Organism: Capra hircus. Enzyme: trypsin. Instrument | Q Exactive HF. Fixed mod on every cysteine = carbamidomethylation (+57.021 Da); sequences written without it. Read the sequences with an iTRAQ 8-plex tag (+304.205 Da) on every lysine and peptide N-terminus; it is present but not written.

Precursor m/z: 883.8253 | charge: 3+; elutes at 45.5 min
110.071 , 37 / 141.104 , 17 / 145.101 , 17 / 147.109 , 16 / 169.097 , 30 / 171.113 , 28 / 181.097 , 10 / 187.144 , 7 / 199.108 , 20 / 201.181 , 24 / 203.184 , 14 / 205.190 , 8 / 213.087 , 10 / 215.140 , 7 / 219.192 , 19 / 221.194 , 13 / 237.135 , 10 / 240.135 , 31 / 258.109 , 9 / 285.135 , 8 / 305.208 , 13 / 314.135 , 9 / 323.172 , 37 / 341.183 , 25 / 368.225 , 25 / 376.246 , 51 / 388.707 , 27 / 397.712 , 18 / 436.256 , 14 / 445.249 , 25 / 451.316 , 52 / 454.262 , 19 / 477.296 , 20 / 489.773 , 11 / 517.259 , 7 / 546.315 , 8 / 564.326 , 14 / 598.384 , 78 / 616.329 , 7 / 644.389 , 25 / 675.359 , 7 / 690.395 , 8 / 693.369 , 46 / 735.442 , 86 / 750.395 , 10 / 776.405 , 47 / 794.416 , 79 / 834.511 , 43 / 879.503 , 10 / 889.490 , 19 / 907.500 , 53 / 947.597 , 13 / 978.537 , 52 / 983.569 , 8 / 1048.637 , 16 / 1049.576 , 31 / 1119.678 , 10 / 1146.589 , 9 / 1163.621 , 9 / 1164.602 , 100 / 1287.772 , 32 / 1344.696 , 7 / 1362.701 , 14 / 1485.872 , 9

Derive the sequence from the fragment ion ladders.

A precursor at m/z 883.8253 with charge 3+ means a neutral mass of 2648.454 Da.

y fragments, read from the C-terminus, starting with one water and one proton (19.018):
y1 451.316: +432.298 = K(+304.21)
y2 598.384: +147.068 = F
y3 735.442: +137.058 = H
y4 834.511: +99.069 = V
y5 947.597: +113.086 = L/I
y6 1048.637: +101.040 = T
y7 1119.678: +71.041 = A
y9 1287.772: +168.094 = tentatively A + P, order unknown
y11 1485.872: +198.100 = tentatively P + T, order unknown
From the final y ion to the full peptide (MH+): 1163.59 = residues left unassigned

b ions: N-terminus first, starting mass one proton (1.007):
b1 376.246: +375.239 = A with the terminal +304.21
b2 477.296: +101.050 = T
b3 564.326: +87.030 = S
b4 693.369: +129.043 = E
b5 794.416: +101.047 = T
b6 907.500: +113.084 = L/I
b7 978.537: +71.037 = A
b8 1049.576: +71.039 = A
b9 1164.602: +115.026 = D
b11 1362.701: +198.099 = tentatively P + T, order unknown

That gives ATSETLAAD<gap 198.099><gap 168.094>ATLVHFK; these steps do not settle the rest. Any L could be I.

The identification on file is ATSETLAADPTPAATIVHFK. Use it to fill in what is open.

198.099: PT, 198.100 by calculation
168.094: PA, 168.090 by calculation
Whole peptide: calculated 2648.463 Da, measured 2648.454.

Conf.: 99%
Assignments: 1164.602 is b9, 735.442 is y3, 794.416 is b5, 598.384 is y2, 907.500 is b6, 978.537 is b7, 451.316 is y1, 376.246 is b1, 776.405 is b5-H2O, 693.369 is b4, 834.511 is y4, 110.071 is immonium H, 1287.772 is y9, 1049.576 is b8, 240.135 is internal PAA, 169.097 is internal PA, 171.113 is internal PT-CO, 644.389 is y9++, 368.225 is y3++, 341.183 is internal TPAA, 199.108 is internal PT, 477.296 is b2, 454.262 is internal PAATI, 889.490 is b6-H2O, 1048.637 is y6, 1362.701 is b11, 564.326 is b3, 947.597 is y5, 879.503 is a6, 1119.678 is y7, 237.135 is internal VH, 181.097 is internal PT-H2O, 213.087 is internal DP, 258.109 is internal AAD, 1485.872 is y11, 1146.589 is b9-H2O, 314.135 is internal DPT, 285.135 is internal HF, 546.315 is b3-H2O, 675.359 is b4-H2O, 1344.696 is b11-H2O, 215.140 is internal TL, 187.144 is internal TL-CO